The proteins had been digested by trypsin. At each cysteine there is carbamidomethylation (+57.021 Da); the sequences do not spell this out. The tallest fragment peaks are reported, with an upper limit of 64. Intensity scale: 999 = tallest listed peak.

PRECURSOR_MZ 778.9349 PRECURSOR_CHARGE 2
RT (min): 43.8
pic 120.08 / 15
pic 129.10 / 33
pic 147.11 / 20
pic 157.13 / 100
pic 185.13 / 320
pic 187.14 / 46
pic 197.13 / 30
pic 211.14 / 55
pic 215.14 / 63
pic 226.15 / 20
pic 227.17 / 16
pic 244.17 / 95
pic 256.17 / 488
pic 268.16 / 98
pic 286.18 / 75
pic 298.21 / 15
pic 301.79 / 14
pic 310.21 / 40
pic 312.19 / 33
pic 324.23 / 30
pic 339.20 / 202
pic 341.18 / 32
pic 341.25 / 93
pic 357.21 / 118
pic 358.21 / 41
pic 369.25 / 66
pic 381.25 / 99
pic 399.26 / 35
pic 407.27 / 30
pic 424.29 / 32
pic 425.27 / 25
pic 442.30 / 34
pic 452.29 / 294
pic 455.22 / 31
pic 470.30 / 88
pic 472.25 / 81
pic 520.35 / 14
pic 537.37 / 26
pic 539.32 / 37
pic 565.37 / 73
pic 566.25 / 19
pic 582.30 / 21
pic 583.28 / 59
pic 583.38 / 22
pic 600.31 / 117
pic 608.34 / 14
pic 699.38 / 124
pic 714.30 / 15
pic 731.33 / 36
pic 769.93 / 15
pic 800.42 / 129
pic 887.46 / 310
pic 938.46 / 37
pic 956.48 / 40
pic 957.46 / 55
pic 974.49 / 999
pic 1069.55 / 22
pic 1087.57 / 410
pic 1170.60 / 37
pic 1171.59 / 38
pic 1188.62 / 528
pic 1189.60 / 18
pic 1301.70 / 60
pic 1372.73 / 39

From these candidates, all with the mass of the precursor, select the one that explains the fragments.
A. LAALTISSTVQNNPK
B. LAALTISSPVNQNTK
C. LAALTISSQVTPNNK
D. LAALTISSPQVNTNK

Final answer: A, LAALTISSTVQNNPK.

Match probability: 99%
Identified fragments: [(129.10, "y1-H2O"), (147.11, "y1"), (157.13, "a2"), (185.13, "b2"), (187.14, "internal-LT-CO"), (197.13, "internal-LT-H2O"), (215.14, "internal-LT"), (226.15, "y2-H2O"), (244.17, "y2"), (256.17, "b3"), (268.16, "internal-ALT-H2O"), (286.18, "internal-ALT"), (341.18, "y3-NH3"), (341.25, "a4"), (357.21, "internal-AALT"), (358.21, "y3"), (369.25, "b4"), (399.26, "internal-ALTI"), (442.30, "a5"), (452.29, "b5-H2O"), (455.22, "y4-NH3"), (470.30, "b5"), (472.25, "y4"), (565.37, "b6-H2O"), (583.28, "y5-NH3"), (583.38, "b6"), (600.31, "y5"), (699.38, "y6"), (769.93, "parent-H2O++"), (800.42, "y7"), (887.46, "y8"), (956.48, "y9-H2O"), (957.46, "y9-NH3"), (974.49, "y9"), (1087.57, "y10"), (1171.59, "y11-NH3"), (1188.62, "y11"), (1301.70, "y12")]